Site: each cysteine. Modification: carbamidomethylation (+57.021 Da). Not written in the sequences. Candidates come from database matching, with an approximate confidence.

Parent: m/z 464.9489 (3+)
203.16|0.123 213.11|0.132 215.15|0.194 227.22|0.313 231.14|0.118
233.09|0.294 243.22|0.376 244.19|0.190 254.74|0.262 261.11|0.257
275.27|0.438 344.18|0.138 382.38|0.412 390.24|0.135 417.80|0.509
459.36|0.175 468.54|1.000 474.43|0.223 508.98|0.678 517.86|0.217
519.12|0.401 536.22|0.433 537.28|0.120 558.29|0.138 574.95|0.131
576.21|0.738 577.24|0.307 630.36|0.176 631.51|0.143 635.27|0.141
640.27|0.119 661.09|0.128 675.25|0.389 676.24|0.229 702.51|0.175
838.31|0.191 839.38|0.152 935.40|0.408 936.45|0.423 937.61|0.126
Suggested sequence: IREHVQAISVLK - firm
Formula: C62H109N19O17
Precursor mass error: -0.0 ppm
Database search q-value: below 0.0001
Protein match: Glutamate 5-kinase 1 (proB, P39820)
Residues: 27-38
Neutral mass: 1391.825 Da
Order not fixed by the main ion series: R2-H4, V10-K12
Peak assignments: 382.38 [b6^2+], 417.80 [b7^2+], 474.43 [b8^2+], 508.98 [b9-H2O^2+], 517.86 [b9^2+], 536.22 [b4], 537.28 [b4 isotope], 558.29 [b10-H2O^2+], 630.36 [y6], 635.27 [b5], 640.27 [y11^2+]

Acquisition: Organism(s): Bacillus subtilis subsp. subtilis NCIB 3610 = ATCC 6051 = DSM 10. Experimental condition: strain: NCIB 3610; material: pellicle biofilm cells; time: 32 h. Protease for the digest: trypsin. Fragmentation method: HCD. Fragment tolerance: 0.5 m/z.